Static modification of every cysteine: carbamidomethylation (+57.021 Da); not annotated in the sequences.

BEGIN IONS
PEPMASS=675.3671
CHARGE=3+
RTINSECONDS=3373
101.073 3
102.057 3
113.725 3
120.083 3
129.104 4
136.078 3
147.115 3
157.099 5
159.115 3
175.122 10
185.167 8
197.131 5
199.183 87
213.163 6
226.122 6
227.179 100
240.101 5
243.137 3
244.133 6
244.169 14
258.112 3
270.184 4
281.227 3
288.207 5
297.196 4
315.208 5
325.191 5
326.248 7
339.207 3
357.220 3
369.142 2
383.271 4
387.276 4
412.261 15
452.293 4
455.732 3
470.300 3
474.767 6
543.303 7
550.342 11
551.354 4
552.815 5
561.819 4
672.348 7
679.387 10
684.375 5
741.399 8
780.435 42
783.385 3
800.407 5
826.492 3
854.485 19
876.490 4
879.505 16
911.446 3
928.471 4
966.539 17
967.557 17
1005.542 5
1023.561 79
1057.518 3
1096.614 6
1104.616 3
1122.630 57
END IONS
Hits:
1. DADRIIGLLEQQEMPAPK [0.99]
Mods: none | Formula: C87H146N24O29S | Precursor error: +19.1 ppm | Bonds covered: 12 of 17 | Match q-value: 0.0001 | Protein match: Septum site-determining protein MinD (minD, A0A1D2KDS7) | Taxon: Brochothrix thermosphacta | Stretches of unproven order: D1-I6
Assignments:
101.073 immonium Q
102.057 immonium E
129.104 y1-H2O
147.115 y1
244.169 y2
297.196 y3-H2O
315.208 y3
412.261 y4
455.732 y8-H2O 2+
543.303 y5
672.348 y6
684.375 b6
741.399 b7
783.385 y7-NH3
800.407 y7
826.492 a8
854.485 b8
911.446 y8-NH3
928.471 y8
1057.518 y9
1096.614 b10
Probably mixed in: LLVGSVTEYVIR [z=2] - y1 175.122, b2 227.179, y2 288.207, b3 326.248, b4 383.271, y3 387.276, b5 470.300, y4 550.342, y5 679.387, y6 780.435, y7 879.505, y8 966.539, y9 1023.561, y10 1122.630

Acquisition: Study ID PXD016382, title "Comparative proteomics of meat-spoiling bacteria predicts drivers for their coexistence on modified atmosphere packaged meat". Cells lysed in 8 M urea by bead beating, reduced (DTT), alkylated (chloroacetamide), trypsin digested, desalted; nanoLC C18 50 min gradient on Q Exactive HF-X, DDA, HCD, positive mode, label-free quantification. Recorded for this sample: material: bacterial cells; medium: meat simulation medium; time: exponential growth phase. Digest: trypsin. Spectra were recorded on Q Exactive HF-X using HCD fragmentation.